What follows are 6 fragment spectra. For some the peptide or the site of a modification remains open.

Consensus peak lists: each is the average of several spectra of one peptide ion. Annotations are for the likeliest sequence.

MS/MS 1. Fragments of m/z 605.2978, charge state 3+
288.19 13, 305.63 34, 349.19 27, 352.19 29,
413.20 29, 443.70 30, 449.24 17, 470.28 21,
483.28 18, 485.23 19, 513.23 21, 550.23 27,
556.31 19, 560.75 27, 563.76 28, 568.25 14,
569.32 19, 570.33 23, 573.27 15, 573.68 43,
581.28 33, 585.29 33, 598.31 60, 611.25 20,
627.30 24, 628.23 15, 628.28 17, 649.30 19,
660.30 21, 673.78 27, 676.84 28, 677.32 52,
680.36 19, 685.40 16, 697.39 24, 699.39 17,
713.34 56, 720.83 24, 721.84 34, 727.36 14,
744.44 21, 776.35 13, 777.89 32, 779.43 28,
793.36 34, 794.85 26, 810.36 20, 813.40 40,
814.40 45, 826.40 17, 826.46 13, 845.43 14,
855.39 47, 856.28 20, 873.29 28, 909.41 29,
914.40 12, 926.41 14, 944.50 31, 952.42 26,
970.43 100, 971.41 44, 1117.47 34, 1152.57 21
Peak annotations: y5-NH3²⁺ 305.63, b5 485.23, y9-H2O²⁺ 550.23, a6 570.33, b6-NH3 581.28, b6 598.31, y5 627.30, b7-NH3 680.36, b7 697.39, y12-NH3²⁺ 713.34, y12²⁺ 721.84, b8-H2O 826.46, y7 855.39, y8-H2O 952.42, y8 970.43, y9 1117.47
Proposed sequence: QDGALLVFDEVM[Oxidation]TGFR
Chance of being right: 90%
Intensity explained: 33%

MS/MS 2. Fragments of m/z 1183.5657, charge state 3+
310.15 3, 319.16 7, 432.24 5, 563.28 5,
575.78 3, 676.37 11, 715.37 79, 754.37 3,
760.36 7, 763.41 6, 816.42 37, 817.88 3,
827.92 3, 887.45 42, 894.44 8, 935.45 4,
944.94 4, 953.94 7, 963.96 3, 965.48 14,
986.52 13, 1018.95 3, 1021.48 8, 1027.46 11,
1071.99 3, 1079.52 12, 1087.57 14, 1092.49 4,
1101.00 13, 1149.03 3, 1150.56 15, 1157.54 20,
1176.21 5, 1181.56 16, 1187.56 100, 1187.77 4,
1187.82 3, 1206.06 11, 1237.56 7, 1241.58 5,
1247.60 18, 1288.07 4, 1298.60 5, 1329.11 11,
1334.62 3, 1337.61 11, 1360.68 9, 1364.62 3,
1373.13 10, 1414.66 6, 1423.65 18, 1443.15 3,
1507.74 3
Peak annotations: y3 319.16, y4 432.24, y6 715.37, y13²⁺ 754.37, y7 816.42, y14²⁺ 827.92, y8 887.45, y16²⁺ 935.45, y17²⁺ 963.96, y9 986.52, y18²⁺ 1021.48, y19²⁺ 1071.99, y10 1087.57, y22²⁺ 1206.06, y23²⁺ 1241.58, y11 1247.60, y24²⁺ 1298.60, y12 1360.68, y27²⁺ 1443.15
Proposed sequence: Q[Deamidated]PAPGVLSMANAGPNTN[Deamidated]GSQFFIC[Carbamidomethyl]TVATPWLDGK
Chance of being right: 40%
Next best: QPAPGVLSMAN[Deamidated]AGPNTN[Deamidated]GSQFFIC[Carbamidomethyl]TVATPWLDGK (prob. 35%); Q[Deamidated]PAPGVLSMANAGPNTNGSQ[Deamidated]FFIC[Carbamidomethyl]TVATPWLDGK (prob. 5%)
Localization is not certain.

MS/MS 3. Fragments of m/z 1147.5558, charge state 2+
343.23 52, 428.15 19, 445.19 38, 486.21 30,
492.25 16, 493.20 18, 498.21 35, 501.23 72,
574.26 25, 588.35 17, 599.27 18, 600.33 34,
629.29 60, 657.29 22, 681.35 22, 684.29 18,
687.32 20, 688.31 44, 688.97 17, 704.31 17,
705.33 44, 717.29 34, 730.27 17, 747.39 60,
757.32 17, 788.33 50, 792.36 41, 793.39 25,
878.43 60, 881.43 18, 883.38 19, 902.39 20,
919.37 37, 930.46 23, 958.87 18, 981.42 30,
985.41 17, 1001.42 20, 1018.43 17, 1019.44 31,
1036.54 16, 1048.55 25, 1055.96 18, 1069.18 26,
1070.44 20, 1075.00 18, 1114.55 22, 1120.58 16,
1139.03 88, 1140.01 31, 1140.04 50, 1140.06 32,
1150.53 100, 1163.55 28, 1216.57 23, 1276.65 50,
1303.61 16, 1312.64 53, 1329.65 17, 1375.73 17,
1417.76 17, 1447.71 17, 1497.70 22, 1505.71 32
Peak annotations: y3 343.23, b4 445.19, b5-H2O 498.21, y6 600.33, b7 717.29, y7 747.39, b8 788.33, y8 878.43, y17-NH3²⁺ 881.43, b9 919.37, b10-NH3 1001.42, b10 1018.43, y10 1048.55, p-NH3²⁺ 1139.03, y11 1163.55, y12 1276.65, y13 1375.73
Proposed sequence: SVEEASNAMVLDGIMFEGAPVK
Chance of being right: 99%
Intensity explained: 34%

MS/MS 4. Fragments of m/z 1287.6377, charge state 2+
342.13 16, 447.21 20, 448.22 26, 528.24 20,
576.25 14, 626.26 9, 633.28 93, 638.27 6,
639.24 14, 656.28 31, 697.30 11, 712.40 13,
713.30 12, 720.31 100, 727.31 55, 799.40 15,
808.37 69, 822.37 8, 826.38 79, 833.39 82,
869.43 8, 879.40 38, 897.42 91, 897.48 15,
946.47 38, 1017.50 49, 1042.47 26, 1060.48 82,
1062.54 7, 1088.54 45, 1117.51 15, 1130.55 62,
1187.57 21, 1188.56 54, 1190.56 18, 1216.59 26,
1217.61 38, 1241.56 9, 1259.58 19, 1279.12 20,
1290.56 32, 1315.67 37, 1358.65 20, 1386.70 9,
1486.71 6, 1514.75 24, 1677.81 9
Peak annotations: PDE internal 342.13, y4 447.21, y5 576.25, y6 633.28, b6-H2O 638.27, b6-NH3 639.24, b6 656.28, y7 720.31, b7 727.31, b8-H2O 808.37, b8 826.38, y8 833.39, a9 869.43, b9-H2O 879.40, b9 897.42, y9 946.47, y10 1017.50, b10-H2O 1042.47, b10 1060.48, y11 1088.54, b11 1117.51, y23²⁺ 1130.55, y24²⁺ 1187.57, b12 1188.56, y12 1216.59, y12 isotope 1217.61, b13-H2O 1241.56, b13 1259.58, p-NH3²⁺ 1279.12, y13 1315.67, b14 1358.65, y14 1386.70, b15 1486.71, y16 1514.75, y17 1677.81
Proposed sequence: SINPDEAVAYGAAVQAAILSGEGN[Deamidated]QK
Chance of being right: 55%
Next best: SINPDEAVAYGAAVQAAILSGEGNQ[Deamidated]K (prob. 45%)
Localization is not certain.

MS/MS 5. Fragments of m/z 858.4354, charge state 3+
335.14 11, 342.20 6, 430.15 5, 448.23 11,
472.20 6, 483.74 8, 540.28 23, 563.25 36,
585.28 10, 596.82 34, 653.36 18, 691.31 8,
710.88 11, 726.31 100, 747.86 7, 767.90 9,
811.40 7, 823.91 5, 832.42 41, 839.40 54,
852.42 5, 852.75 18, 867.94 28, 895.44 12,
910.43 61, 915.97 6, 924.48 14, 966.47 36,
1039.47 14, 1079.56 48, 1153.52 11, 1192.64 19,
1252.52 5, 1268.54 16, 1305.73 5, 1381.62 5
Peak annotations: y2 335.14, LLD internal 342.20, DNEA internal 430.15, y3 448.23, LDNE internal 472.20, b9²⁺ 483.74, b10²⁺ 540.28, y4 563.25, b11²⁺ 596.82, b12²⁺ 653.36, y11²⁺ 691.31, b13²⁺ 710.88, y5 726.31, y12²⁺ 747.86, b14²⁺ 767.90, b15-NH3²⁺ 823.91, b15²⁺ 832.42, y6 839.40, p-H2O³⁺ 852.42, p-NH3³⁺ 852.75, b16²⁺ 867.94, b8 895.44, y7 910.43, b17-NH3²⁺ 915.97, b17²⁺ 924.48, b9 966.47, y8 1039.47, b10 1079.56, y9 1153.52, b11 1192.64, y10 1268.54, b12 1305.73, y11 1381.62
Proposed sequence: SLLEHTDVAILLDNEAIYDIC[Carbamidomethyl]R
Chance of being right: 99%
Intensity explained: 97%

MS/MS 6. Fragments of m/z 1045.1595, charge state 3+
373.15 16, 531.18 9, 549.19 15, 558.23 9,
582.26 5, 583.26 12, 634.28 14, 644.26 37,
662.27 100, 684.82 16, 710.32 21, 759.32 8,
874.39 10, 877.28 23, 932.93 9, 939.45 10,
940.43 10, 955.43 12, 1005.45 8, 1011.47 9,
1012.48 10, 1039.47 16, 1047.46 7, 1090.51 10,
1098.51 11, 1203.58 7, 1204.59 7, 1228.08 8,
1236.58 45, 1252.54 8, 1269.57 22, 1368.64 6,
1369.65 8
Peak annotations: b5-H2O 531.18, b5 549.19, y4 582.26, a6 634.28, b6-H2O 644.26, b6 662.27, y12²⁺ 684.82, y5 710.32, b7 759.32, b9 955.43, y8 1011.47, y8 isotope 1012.48, p-NH3³⁺ 1039.47, y9 1098.51, y23-NH3²⁺ 1228.08, y23²⁺ 1236.58, y11-NH3 1252.54, y11 1269.57, y12 1368.64, y12 isotope 1369.65
Proposed sequence: SSVC[Carbamidomethyl]DIPPVGLSMSSTFVGNSTSIQEMFR
Chance of being right: 90%
Intensity explained: 73%

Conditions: The sample derives from Zea mays. Precursors were fragmented using CID.